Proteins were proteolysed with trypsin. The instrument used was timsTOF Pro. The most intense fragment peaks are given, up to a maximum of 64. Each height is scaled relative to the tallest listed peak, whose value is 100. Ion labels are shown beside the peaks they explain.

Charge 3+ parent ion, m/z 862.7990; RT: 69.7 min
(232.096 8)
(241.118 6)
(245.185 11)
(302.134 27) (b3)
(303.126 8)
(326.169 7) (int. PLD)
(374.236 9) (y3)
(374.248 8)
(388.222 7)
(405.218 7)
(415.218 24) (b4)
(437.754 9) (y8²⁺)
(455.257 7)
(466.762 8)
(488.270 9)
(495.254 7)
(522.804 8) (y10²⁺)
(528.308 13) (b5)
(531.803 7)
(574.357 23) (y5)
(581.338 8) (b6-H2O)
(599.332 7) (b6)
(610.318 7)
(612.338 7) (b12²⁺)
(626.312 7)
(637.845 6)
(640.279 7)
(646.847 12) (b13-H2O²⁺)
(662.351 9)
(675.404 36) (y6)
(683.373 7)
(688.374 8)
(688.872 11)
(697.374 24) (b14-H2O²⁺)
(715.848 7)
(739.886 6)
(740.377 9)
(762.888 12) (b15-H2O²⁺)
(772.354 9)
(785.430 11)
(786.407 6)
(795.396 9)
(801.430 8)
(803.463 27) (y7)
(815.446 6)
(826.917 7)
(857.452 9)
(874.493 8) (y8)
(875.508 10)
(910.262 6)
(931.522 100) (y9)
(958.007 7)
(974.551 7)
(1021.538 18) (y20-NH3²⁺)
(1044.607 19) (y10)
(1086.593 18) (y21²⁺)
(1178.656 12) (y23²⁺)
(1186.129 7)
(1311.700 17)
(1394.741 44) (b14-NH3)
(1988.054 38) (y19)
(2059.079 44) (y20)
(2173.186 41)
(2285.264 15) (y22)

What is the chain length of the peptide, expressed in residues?
Residues: 25.

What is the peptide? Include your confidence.
TEAIIAGNPLDKSTMIGAQTSLVQK, 99%

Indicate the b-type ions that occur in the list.
b3, b4, b5, b6 and b12.

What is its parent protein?
Aldehyde dehydrogenase (SAMN05444388_11013, A0A1M5SI97), residues 320 to 344.